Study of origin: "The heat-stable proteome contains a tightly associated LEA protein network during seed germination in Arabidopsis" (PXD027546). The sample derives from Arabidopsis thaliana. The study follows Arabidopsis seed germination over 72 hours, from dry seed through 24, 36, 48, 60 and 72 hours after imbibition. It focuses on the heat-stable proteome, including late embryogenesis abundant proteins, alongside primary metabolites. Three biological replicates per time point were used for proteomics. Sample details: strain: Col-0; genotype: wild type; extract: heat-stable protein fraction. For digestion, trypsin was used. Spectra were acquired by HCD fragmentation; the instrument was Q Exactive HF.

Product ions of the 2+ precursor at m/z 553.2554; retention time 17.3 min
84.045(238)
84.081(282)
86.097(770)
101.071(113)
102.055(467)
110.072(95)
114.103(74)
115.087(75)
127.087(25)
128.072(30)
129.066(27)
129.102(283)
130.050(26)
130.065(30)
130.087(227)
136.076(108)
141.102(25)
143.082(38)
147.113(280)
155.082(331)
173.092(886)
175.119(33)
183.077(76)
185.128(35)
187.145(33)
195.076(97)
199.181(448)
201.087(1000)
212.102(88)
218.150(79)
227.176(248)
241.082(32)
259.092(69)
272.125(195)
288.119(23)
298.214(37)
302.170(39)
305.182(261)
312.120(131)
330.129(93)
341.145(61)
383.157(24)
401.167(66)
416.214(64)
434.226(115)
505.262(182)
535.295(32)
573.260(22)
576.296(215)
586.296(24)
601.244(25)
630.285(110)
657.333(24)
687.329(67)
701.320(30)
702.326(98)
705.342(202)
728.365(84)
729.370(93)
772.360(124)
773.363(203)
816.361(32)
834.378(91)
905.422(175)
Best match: AEAEEAAESAK [99%]
Precursor error: +2.5 ppm
Explained intensity: 62%
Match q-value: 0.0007
Assigned peaks:
147.11 → y1 +K
218.15 → y2 +A
305.18 → y3 +S
434.23 → y4 +E
505.26 → y5 +A
576.30 → y6 +A
705.34 → y7 +E
834.38 → y8 +E
905.42 → y9 +A
201.09 → b2 +AE
272.13 → b3 +A
401.17 → b4 +E
601.24 → b6 +EA
129.10 → y1-H2O
130.09 → y1-NH3
416.21 → y4-H2O
687.33 → y7-H2O
183.08 → b2-H2O
383.16 → b4-H2O
173.09 → a2
115.09 → int AA-CO
143.08 → int AA
241.08 → int EE-H2O
259.09 → int EE
288.12 → int AES
312.12 → int EAE-H2O
330.13 → int EAE
84.05 → imm E-H2O
84.08 → imm K-NH3
102.06 → imm E